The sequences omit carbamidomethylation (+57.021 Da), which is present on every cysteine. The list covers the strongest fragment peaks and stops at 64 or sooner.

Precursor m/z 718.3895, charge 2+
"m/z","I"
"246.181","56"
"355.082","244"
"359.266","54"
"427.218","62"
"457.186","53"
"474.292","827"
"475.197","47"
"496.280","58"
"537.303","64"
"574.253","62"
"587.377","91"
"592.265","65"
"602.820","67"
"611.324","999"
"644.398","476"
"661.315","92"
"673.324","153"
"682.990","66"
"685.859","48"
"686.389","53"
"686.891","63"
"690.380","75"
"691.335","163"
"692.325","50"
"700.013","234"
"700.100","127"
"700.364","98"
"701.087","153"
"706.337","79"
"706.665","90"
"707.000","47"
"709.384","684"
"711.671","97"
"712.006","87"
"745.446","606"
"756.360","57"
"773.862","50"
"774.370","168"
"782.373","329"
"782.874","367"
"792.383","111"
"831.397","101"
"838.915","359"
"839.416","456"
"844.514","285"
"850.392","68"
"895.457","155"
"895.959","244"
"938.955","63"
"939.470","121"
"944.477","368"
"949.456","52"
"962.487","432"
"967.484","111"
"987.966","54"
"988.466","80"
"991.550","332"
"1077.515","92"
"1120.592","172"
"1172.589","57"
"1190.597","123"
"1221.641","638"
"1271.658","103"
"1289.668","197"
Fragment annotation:
- 246.18: y2
- 359.27: y3
- 474.29: y4
- 587.38: y5
- 644.40: y6
- 745.45: y7
- 844.51: y8
- 991.55: y9
- 496.28: y9++
- 1120.59: y10
- 1221.64: y11
- 611.32: y11++
- 592.27: b5
- 691.34: b6
- 792.38: b7
- 962.49: b9
- 1077.52: b10
- 1190.60: b11
- 1289.67: b12
- 427.22: b4-H2O
- 574.25: b5-H2O
- 673.32: b6-H2O
- 774.37: b7-H2O
- 831.40: b8-H2O
- 944.48: b9-H2O
- 1172.59: b11-H2O
- 1271.66: b12-H2O
- 686.39: precursor-CH4SO++
- 709.38: precursor-H2O++
- 686.89: precursor-CH4SO++ isotope
Sequences that fit:
* TITEM[Oxidation]VTGIDIVK (firm)
PTMs: oxidation on M5
Error: +0.3 ppm
Share of listed intensity explained: 64%
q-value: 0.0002
Protein: Pyruvate carboxylase (pycA, A0A0H3JRU9)
Protein positions: 300-312
Cleavage: one end was not made by the enzyme

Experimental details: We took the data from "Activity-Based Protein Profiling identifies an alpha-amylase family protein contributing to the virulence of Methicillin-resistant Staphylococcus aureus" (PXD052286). The sample material stems from Staphylococcus aureus. The digest was prepared with trypsin. The instrument in this experiment was LTQ Orbitrap; ions were fragmented by CID.